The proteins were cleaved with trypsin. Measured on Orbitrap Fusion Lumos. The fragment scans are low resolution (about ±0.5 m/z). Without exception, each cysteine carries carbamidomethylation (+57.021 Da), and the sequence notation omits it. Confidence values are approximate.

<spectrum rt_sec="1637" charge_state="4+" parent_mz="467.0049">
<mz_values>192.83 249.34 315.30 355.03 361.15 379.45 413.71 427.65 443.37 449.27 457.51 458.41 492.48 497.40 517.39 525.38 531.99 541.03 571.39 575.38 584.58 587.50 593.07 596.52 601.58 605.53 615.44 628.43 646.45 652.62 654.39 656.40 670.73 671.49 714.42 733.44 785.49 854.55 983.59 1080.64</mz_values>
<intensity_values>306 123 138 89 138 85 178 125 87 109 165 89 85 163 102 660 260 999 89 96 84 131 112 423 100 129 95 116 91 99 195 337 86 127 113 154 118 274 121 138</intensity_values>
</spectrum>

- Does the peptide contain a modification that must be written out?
  None to report.

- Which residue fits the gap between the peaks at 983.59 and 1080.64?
  A residue mass of 97.05, that of proline (P), matches the observed gap of 97.05.

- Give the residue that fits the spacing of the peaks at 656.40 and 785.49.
  The peaks are 129.09 apart, matching glutamate (E) with residue mass 129.04.

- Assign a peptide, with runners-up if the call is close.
  ARSPLMEPESIEKLHK 99%

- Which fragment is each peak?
  315.30 = b3; 361.15 = y9^3; 492.48 = y8^2; 497.40 = a5 or b9-18^2; 525.38 = y4 or b5; 531.99 = y9-18^2; 541.03 = y9^2; 596.52 = y10-18^2; 605.53 = y10^2; 628.43 = a6; 654.39 = y5; 656.40 = b6; 670.73 = b12^2 or y11^2; 785.49 = b7; 854.55 = y7; 983.59 = y8; 1080.64 = y9

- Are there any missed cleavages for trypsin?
  2 (after R2 and K13).

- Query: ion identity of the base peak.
  Ion y9^2 is the peak at m/z 541.03: the last 9 residues (PESIEKLHK), charge 2+.

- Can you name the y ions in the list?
  y5, y7, y8, y9 and y10.